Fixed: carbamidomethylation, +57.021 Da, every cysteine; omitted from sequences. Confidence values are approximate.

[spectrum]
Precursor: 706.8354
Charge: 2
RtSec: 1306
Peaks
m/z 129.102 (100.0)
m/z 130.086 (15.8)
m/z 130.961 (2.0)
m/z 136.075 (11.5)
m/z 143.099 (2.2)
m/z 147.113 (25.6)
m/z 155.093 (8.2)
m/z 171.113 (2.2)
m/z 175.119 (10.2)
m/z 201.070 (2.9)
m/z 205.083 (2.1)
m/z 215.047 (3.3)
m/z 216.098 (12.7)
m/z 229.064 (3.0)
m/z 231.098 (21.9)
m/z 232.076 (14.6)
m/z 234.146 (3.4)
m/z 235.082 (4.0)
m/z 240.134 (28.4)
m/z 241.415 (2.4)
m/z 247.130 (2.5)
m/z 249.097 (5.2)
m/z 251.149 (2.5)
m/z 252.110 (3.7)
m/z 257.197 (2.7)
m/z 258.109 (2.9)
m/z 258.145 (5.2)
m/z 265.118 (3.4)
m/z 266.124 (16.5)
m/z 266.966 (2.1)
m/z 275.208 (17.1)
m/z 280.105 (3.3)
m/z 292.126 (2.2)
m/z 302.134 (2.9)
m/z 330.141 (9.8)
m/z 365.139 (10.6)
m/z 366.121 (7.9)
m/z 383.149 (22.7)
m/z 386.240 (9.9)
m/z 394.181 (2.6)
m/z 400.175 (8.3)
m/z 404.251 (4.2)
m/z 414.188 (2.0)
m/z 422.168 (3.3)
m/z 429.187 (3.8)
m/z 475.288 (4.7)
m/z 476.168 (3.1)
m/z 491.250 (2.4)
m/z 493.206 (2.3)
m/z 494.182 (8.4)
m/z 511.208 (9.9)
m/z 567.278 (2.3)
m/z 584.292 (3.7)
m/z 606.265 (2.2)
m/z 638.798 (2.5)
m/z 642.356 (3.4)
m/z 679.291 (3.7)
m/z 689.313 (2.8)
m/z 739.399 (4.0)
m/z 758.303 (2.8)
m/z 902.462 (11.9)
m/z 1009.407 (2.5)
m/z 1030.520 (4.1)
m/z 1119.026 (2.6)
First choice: MNHQYTYAEKK (0.99)
Monoisotopic mass: 1411.6554 Da
Protein match: Histidine--tRNA ligase (hisS, P60920)
Protein positions: 385-395
Protein's organism: Treponema denticola
Neutral mass: 1411.656 Da
Matched peaks: 147.113 [y1] | 275.208 [y2] | 404.251 [y3] | 475.288 [y4] | 739.399 [y6] | 902.462 [y7] | 1030.520 [y8] | 584.292 [y9++] | 383.149 [b3] | 511.208 [b4] | 129.102 [y1-H2O] | 130.086 [y1-NH3] | 257.197 [y2-H2O] | 386.240 [y3-H2O] | 229.064 [b2-NH3] | 365.139 [b3-H2O] | 366.121 [b3-NH3] | 494.182 [b4-NH3] | 429.187 [int HQY] | 136.075 [immonium Y]

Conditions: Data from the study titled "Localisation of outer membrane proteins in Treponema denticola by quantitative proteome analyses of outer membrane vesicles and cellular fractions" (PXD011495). The specimen is from Treponema denticola ATCC 35405. Recorded for this sample: strain: ATCC 35405. Peptides were produced with trypsin as the protease. Spectra were acquired on Q Exactive.